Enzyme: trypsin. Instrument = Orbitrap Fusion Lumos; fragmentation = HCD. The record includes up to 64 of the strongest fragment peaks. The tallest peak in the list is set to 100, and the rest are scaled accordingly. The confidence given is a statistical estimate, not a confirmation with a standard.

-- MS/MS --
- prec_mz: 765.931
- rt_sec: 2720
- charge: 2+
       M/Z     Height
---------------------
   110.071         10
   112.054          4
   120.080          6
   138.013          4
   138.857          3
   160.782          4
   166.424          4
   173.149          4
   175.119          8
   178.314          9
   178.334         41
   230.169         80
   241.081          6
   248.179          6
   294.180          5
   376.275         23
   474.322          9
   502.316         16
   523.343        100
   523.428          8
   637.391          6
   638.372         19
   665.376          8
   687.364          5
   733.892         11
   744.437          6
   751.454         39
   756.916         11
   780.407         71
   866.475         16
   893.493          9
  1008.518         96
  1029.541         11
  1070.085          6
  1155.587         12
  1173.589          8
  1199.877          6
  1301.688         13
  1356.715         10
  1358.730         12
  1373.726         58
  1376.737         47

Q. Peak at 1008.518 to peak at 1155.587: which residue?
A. Observed difference: 147.069. Matching residue: phenylalanine (F). Residue mass: 147.068.

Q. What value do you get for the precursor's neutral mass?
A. 1529.847 Da, which is the difference m/z − 1.00728 multiplied by 2.

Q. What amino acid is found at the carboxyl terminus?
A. Lysine (K).

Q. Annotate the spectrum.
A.
y1 +K[TMT6plex]: 376.28
y2 +F: 523.34
y3 +D: 638.37
y4 +L: 751.45
y5 +D: 866.48
y6 +Y: 1029.54
b3 +SGK[TMT6plex]: 502.32
b4 +Y: 665.38
b5 +D: 780.41
b6 +L: 893.49
b7 +D: 1008.52
b8 +F: 1155.59
a3: 474.32
imm. F: 120.08
whole tag: 230.17

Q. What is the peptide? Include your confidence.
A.
#1 SGK[TMT6plex]YDLDFK[TMT6plex] (0.99)

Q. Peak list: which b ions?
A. b3, b4, b5, b6, b7 and b8.

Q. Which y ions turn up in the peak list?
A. y1, y2, y3, y4, y5 and y6.